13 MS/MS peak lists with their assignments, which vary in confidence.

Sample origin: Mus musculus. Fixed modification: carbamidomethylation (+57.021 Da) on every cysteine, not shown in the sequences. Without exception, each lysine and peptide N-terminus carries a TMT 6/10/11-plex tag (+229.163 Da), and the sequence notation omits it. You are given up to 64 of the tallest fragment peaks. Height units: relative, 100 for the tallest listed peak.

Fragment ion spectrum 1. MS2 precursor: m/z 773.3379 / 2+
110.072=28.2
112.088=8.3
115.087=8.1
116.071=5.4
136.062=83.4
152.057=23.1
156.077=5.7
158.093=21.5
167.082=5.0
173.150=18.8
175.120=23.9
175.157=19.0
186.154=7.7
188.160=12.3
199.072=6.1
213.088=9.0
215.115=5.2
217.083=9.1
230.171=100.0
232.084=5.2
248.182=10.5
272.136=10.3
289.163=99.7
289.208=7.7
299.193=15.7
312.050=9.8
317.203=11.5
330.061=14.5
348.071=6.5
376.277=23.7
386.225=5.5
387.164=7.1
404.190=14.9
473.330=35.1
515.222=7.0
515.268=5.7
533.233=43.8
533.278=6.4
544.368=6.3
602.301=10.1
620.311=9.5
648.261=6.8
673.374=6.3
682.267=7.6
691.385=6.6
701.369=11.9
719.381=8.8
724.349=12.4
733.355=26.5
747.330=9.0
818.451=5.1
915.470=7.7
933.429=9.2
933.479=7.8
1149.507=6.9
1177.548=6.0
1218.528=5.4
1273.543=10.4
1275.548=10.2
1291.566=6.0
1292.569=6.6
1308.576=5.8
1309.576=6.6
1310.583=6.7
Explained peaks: 112.088 (immonium R-NH3), 158.093 (y1-NH3), 175.120 (y1), 215.115 (y2-NH3), 230.171 (whole tag), 272.136 (y3-NH3), 289.163 (y3), 386.225 (b2-H3PO4), 387.164 (y4-NH3), 404.190 (y4), 515.222 (y5-H2O), 515.268 (b3-H3PO4), 533.233 (y5), 602.301 (b4-H3PO4), 648.261 (y6), 682.267 (b4-H2O), 701.369 (b5-H3PO4), 724.349 (precursor-H3PO4(2+)), 747.330 (y7), 915.470 (b7-H3PO4), 933.429 (y9), 1149.507 (y11)
Plausible peptides:
  S[Phospho]SESVVDEDGGR (confidence 0.65)
  SS[Phospho]ESVVDEDGGR (confidence 0.30)

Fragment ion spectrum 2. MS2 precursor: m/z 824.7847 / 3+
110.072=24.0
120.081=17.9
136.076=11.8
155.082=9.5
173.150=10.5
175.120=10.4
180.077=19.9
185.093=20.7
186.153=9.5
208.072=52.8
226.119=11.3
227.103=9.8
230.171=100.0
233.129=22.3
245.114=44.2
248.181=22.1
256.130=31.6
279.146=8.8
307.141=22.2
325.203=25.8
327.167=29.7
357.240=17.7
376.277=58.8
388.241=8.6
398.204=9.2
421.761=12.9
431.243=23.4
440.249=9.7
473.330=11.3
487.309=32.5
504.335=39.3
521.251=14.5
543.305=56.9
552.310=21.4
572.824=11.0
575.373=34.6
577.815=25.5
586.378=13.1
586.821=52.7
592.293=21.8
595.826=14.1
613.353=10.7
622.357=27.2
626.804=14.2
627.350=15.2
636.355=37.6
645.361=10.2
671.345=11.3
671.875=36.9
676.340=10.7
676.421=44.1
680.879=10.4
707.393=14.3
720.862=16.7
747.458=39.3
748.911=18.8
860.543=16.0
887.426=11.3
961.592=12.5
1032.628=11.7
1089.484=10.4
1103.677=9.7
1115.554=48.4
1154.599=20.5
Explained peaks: 230.171 (whole tag), 357.240 (b3-H3PO4(2+)), 376.277 (y1), 421.761 (b4-H3PO4(2+)), 487.309 (y2-NH3), 504.335 (y2), 543.305 (b6-H3PO4(2+)), 575.373 (y3), 586.821 (b7-H3PO4(2+)), 592.293 (b6(2+)), 626.804 (b7-H2O(2+)), 636.355 (b8-H3PO4(2+)), 671.875 (b9-H3PO4(2+)), 676.340 (b8-H2O(2+)), 676.421 (y4), 707.393 (b10-H3PO4(2+)), 720.862 (b9(2+)), 747.458 (y5), 860.543 (y6), 961.592 (y7), 1032.628 (y8)
Plausible peptides:
  KGS[Phospho]EQDSVAATLATAQK (confidence 0.99)
Matched intensity: 47%

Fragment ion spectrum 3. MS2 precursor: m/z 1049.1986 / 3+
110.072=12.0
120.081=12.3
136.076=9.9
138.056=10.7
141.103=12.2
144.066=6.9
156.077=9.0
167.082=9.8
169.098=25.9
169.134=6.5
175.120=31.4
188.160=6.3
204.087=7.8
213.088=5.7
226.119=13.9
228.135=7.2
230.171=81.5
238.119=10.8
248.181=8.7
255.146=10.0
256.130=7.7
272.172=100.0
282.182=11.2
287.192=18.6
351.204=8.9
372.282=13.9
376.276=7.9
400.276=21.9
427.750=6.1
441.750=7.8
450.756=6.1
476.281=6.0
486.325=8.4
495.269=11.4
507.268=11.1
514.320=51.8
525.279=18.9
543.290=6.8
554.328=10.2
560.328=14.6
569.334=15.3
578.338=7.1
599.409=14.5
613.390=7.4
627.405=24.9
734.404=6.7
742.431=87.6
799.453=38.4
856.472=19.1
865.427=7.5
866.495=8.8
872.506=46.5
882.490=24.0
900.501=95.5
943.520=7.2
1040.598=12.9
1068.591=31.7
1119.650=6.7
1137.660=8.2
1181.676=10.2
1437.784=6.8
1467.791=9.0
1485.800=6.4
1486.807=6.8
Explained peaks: 120.081 (immonium F), 141.103 (int. PA-CO), 169.098 (int. PA), 175.120 (y1), 228.135 (int. LN), 230.171 (whole tag), 238.119 (int. GTP-H2O), 255.146 (y2-NH3), 256.130 (int. GTP), 272.172 (y2), 282.182 (int. PAL), 287.192 (b1), 372.282 (a2), 400.276 (b2), 486.325 (a3), 514.320 (b3), 525.279 (y5-H3PO4), 569.334 (y9-H3PO4(2+)), 599.409 (a4), 613.390 (int. PASK), 627.405 (b4), 742.431 (b5), 799.453 (b6), 872.506 (a7), 882.490 (b7-H2O), 900.501 (b7), 1040.598 (a9), 1068.591 (b9), 1137.660 (y9-H3PO4), 1181.676 (b10), 1485.800 (y13-H3PO4), 1486.807 (y13-H3PO4 M+1)
Plausible peptides:
  GLNLDGTPALS[Phospho]TLGGFSPASKPSS[Phospho]PR (confidence 0.30)
  GLNLDGTPALSTLGGFS[Phospho]PASKPSS[Phospho]PR (confidence 0.25)
  GLNLDGTPALST[Phospho]LGGFSPASKPSS[Phospho]PR (confidence 0.20)
  GLNLDGTPALS[Phospho]TLGGFSPAS[Phospho]KPSSPR (confidence 0.05)
  other (confidence 0.20)

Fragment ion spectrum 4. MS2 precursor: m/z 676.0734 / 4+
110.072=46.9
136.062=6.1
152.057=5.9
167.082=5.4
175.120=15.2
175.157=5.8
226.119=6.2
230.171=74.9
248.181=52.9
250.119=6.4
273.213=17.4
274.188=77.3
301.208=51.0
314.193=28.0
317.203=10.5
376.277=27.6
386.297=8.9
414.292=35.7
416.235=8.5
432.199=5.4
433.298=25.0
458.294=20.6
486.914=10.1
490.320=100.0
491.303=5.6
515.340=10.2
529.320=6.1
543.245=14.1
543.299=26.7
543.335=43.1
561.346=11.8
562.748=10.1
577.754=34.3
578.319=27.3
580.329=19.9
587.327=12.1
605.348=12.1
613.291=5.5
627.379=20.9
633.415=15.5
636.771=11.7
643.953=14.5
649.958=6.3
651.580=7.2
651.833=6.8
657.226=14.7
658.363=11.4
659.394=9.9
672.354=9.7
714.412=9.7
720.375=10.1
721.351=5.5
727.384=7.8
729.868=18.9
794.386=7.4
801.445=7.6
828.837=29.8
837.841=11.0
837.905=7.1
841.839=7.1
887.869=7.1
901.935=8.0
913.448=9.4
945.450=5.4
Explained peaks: 110.072 (immonium H), 230.171 (whole tag), 314.193 (y4(2+)), 376.277 (y1), 433.298 (y2), 458.294 (b4(2+)), 490.320 (y3), 580.329 (b6(2+)), 627.379 (y4), 651.580 (precursor-H3PO4(4+)), 651.833 (precursor-H3PO4(4+) M+1), 672.354 (b8-H3PO4(2+)), 714.412 (y5), 729.868 (b9-H3PO4(2+)), 794.386 (b10-H3PO4(2+)), 801.445 (y6), 837.905 (b11-H3PO4(2+)), 901.935 (b12-H3PO4(2+)), 945.450 (b13-H3PO4(2+))
Plausible peptides:
  GRKDEDS[Phospho]DDESQSSHGGK (confidence 0.99)
Matched intensity: 39%

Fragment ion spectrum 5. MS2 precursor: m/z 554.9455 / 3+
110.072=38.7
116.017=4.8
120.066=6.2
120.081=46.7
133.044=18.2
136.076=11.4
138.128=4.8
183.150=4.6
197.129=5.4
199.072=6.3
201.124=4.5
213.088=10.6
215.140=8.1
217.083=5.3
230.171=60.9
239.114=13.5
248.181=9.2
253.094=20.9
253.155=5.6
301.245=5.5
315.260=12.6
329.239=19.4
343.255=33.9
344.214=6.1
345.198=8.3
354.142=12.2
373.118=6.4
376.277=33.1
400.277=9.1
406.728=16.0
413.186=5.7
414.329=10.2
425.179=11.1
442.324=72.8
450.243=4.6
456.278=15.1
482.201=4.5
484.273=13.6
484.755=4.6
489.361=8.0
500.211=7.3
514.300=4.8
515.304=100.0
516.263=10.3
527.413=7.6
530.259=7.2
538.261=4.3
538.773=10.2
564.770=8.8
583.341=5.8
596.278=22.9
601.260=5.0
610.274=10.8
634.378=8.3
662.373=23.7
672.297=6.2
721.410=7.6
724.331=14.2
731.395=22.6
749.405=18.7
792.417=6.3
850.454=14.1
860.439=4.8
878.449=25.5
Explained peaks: 136.076 (immonium Y), 230.171 (whole tag), 315.260 (a1), 343.255 (b1), 344.214 (y4-H3PO4(2+)), 376.277 (y1), 634.378 (b3), 721.410 (a4), 731.395 (b4-H2O), 749.405 (b4), 850.454 (a5), 860.439 (b5-H2O), 878.449 (b5)
Plausible peptides:
  IQYN[Deamidated]ET[Phospho]EVK (confidence 0.85)
  other (confidence 0.15)
Matched intensity: 27%

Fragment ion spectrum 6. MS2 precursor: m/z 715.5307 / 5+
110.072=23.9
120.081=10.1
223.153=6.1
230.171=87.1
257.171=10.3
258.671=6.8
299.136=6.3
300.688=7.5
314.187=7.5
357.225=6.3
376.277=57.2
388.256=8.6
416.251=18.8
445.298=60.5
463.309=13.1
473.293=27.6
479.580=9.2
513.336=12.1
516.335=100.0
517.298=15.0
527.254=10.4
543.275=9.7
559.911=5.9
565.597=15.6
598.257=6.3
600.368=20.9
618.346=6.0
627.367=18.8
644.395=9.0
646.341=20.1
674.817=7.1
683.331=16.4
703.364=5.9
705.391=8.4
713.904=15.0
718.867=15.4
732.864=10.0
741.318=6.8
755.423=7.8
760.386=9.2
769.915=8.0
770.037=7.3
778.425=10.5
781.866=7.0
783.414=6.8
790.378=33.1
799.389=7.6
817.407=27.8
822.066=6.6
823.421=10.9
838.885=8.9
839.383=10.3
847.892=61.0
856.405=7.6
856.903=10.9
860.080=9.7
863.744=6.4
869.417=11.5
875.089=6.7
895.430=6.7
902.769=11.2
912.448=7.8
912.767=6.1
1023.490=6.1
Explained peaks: 110.072 (immonium H), 223.153 (y2-H3PO4(2+)), 230.171 (whole tag), 258.671 (y3-H3PO4(2+)), 299.136 (int. PSN), 357.225 (int. SLR), 376.277 (y1), 388.256 (a1), 416.251 (b1), 445.298 (y2-H3PO4), 516.335 (y3-H3PO4), 517.298 (b2), 527.254 (y7-H2O(2+)), 543.275 (y2), 559.911 (b13(3+)), 598.257 (b14(3+)), 618.346 (a3), 644.395 (y4-H3PO4), 646.341 (b3), 683.331 (b11-H3PO4(2+)), 703.364 (b4), 713.904 (y11-H3PO4(2+)), 732.864 (b12-H3PO4(2+)), 760.386 (b5), 778.425 (y12-H3PO4(2+)), 790.378 (b13-H3PO4(2+)), 799.389 (b6-H2O), 817.407 (b6), 847.892 (b14-H3PO4(2+)), 1023.490 (b8-H3PO4)
Plausible peptides:
  WTEGGGHS[Phospho]REGVDDQESLRPSNQQAS[Phospho]K (confidence 0.95)
Matched intensity: 66%

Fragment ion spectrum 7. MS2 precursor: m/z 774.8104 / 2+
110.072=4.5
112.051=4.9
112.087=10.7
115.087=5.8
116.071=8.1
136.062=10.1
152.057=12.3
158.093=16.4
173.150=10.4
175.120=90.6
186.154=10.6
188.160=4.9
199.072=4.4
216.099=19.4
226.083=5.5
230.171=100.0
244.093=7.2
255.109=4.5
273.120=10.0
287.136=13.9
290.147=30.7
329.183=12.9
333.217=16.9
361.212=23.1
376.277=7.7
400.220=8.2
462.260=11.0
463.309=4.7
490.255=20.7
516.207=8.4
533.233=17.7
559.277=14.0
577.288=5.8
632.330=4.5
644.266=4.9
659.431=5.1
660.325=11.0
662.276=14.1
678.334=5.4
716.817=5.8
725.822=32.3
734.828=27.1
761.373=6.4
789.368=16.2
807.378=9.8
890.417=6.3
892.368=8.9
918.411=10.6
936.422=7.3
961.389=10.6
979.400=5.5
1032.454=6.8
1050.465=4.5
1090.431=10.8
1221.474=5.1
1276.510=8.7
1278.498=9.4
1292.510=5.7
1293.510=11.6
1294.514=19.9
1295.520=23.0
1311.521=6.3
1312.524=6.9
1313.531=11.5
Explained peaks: 112.087 (immonium R-NH3), 158.093 (y1-NH3), 175.120 (y1), 216.099 (int. EN-CO), 226.083 (int. EN-H2O), 230.171 (whole tag), 244.093 (int. EN), 273.120 (y2-NH3), 290.147 (y2), 333.217 (a1), 361.212 (b1), 462.260 (a2), 490.255 (b2), 516.207 (y4-NH3), 533.233 (y4), 559.277 (b3-H3PO4), 644.266 (y5-H2O), 660.325 (b4-H3PO4), 662.276 (y5), 725.822 (precursor-H3PO4(2+)), 789.368 (b5-H3PO4), 892.368 (y7), 918.411 (b6-H3PO4), 961.389 (y8-H3PO4), 1032.454 (b7-H3PO4), 1090.431 (y9-H3PO4)
Plausible peptides:
  MES[Phospho]TEENEDR (confidence 0.85)
  MEST[Phospho]EENEDR (confidence 0.10)
Matched intensity: 62%

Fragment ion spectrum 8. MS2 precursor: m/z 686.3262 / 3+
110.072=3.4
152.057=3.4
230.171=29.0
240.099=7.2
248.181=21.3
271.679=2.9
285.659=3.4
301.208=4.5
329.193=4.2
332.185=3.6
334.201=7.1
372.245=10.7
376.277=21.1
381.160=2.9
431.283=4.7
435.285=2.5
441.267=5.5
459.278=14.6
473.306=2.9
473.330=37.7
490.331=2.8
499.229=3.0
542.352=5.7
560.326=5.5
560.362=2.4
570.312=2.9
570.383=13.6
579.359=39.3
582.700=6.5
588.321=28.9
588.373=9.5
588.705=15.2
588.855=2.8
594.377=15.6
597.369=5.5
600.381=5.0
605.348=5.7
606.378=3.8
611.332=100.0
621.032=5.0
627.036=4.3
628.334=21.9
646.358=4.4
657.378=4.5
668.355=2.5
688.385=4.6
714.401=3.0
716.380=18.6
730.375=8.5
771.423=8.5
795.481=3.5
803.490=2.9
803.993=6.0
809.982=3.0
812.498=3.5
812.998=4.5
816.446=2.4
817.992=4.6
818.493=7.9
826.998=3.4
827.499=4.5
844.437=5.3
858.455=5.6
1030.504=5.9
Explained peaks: 230.171 (whole tag), 271.679 (y3-H3PO4(2+)), 301.208 (b1), 329.193 (y4-H3PO4(2+)), 372.245 (b2), 376.277 (y1), 431.283 (a3), 441.267 (b3-H2O), 459.278 (b3), 473.330 (y2), 542.352 (y3-H3PO4), 560.326 (a4), 570.312 (b4-H2O), 588.321 (b4), 657.378 (y4-H3PO4), 688.385 (a5), 714.401 (y5-H3PO4), 716.380 (b5), 771.423 (y6-H3PO4), 816.446 (a6), 844.437 (b6), 858.455 (y7-H3PO4), 1030.504 (b8)
Plausible peptides:
  AASEQQADASGGDS[Phospho]PK (confidence 0.99)
Matched intensity: 38%

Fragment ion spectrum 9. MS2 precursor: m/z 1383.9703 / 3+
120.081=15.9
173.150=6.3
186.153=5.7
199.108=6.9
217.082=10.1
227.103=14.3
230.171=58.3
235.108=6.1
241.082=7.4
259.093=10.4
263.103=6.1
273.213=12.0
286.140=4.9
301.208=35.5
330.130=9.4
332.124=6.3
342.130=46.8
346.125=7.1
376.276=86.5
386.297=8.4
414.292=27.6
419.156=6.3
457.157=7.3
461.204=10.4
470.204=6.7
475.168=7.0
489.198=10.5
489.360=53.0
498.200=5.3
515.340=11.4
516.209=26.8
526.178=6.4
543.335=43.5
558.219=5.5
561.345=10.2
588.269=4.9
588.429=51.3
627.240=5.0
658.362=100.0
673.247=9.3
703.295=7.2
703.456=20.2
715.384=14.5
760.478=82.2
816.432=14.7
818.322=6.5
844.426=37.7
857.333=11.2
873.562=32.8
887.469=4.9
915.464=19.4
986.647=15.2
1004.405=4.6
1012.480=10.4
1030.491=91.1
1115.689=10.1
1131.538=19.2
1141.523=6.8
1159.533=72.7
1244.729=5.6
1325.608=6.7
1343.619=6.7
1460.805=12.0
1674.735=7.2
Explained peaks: none
Plausible peptides: no peptide assigned

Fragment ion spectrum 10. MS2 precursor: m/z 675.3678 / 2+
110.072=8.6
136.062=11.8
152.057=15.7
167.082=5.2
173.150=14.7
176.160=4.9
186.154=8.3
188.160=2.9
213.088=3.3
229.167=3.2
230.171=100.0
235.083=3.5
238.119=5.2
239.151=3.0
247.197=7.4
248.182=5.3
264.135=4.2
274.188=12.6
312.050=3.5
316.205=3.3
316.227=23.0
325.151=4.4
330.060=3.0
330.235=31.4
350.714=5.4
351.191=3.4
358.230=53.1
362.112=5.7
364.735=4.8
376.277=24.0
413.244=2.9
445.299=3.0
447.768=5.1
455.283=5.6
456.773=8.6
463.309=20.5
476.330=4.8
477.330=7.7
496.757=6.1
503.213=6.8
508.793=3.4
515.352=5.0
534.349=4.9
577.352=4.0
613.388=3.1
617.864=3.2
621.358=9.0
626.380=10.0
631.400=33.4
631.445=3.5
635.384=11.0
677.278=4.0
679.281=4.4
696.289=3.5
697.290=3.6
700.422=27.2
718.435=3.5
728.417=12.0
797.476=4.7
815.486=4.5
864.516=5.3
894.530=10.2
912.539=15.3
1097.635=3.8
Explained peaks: 230.171 (whole tag), 316.205 (y4(2+)), 330.235 (a1), 350.714 (y5-H3PO4(2+)), 358.230 (b1), 362.112 (int. PPS[Phospho]), 376.277 (y1), 445.299 (y2-H2O), 447.768 (y7-H3PO4(2+)), 455.283 (b2), 463.309 (y2), 496.757 (y7(2+)), 534.349 (y3), 613.388 (y4-H2O), 621.358 (b4-H3PO4), 626.380 (precursor-H3PO4(2+)), 631.400 (y4), 700.422 (y5-H3PO4), 797.476 (y6-H3PO4), 894.530 (y7-H3PO4)
Plausible peptides:
  QPPS[Phospho]PASK (confidence 0.99)
Matched intensity: 56%

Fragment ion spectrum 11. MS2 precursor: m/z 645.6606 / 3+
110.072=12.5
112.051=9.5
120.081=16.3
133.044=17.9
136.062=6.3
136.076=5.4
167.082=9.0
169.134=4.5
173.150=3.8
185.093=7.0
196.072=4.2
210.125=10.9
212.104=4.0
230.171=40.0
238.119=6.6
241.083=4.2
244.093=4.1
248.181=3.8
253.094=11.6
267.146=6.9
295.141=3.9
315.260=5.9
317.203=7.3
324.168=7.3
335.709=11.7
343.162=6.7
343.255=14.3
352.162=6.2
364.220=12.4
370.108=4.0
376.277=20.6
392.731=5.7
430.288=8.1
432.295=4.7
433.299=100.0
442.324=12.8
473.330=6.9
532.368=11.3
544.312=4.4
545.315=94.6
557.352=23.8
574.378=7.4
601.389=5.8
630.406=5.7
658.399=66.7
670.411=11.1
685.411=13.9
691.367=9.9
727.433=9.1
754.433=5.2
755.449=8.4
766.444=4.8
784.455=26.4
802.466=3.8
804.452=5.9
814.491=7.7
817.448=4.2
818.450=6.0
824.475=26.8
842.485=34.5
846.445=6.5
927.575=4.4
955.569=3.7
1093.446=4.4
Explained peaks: 167.082 (int. PS-H2O), 185.093 (int. PS), 230.171 (whole tag), 317.203 (b1), 376.277 (y1), 430.288 (b2), 433.299 (y2), 532.368 (y3), 545.315 (b3), 601.389 (y4-H3PO4), 630.406 (a4), 658.399 (b4), 755.449 (b5), 814.491 (a6), 824.475 (b6-H2O), 842.485 (b6), 927.575 (a7), 955.569 (b7)
Plausible peptides:
  SLDLPSIGGS[Phospho]S[Phospho]VGK (confidence 0.95)
Matched intensity: 55%

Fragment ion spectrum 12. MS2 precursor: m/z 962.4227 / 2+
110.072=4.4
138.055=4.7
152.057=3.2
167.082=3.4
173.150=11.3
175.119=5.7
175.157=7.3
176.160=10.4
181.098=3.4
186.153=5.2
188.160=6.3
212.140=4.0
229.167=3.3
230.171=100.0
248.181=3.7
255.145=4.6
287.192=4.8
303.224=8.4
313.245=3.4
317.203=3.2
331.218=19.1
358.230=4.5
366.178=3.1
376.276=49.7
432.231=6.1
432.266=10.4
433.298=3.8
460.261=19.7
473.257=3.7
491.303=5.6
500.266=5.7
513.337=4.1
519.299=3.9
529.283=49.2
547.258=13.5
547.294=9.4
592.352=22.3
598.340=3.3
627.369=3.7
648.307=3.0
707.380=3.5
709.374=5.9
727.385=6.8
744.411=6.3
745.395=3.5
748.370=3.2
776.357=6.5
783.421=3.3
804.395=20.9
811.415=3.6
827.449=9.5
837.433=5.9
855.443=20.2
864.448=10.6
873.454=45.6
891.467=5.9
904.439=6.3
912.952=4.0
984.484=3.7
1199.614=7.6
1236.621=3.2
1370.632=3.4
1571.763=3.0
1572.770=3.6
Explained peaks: 230.171 (whole tag), 303.224 (a1), 331.218 (b1), 376.276 (y1), 432.266 (a2), 460.261 (b2), 491.303 (y2), 529.283 (b3-H3PO4), 592.352 (y3), 707.380 (y4), 727.385 (b5-H3PO4), 855.443 (b6-H3PO4), 873.454 (y6-H3PO4), 1199.614 (y9-H3PO4)
Plausible peptides:
  TES[Phospho]PTQPS[Phospho]DTDK (confidence 0.90)
  TESPT[Phospho]QPS[Phospho]DTDK (confidence 0.05)
Matched intensity: 57%

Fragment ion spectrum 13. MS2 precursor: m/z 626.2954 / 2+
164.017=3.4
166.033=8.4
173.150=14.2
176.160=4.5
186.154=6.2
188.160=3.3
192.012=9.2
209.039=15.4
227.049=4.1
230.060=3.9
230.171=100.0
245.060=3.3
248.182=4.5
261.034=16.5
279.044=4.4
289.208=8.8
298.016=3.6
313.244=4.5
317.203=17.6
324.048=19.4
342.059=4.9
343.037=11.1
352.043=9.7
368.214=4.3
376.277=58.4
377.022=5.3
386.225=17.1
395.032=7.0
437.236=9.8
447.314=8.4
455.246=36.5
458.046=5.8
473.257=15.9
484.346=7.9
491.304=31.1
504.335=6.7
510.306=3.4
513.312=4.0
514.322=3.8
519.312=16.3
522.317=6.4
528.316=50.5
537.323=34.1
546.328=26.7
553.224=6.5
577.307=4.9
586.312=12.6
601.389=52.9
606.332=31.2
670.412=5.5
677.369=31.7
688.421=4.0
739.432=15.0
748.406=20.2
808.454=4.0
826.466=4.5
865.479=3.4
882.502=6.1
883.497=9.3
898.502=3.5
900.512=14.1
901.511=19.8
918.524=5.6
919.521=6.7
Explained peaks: 230.171 (whole tag), 289.208 (a1), 317.203 (b1), 376.277 (y1), 386.225 (b2-H3PO4), 447.314 (y2), 504.335 (y3), 553.224 (b3-H3PO4), 577.307 (precursor-H3PO4(2+)), 601.389 (y4), 670.412 (y5-H3PO4)
Plausible peptides:
  SS[Phospho]S[Phospho]PGAK (confidence 0.95)
Matched intensity: 32%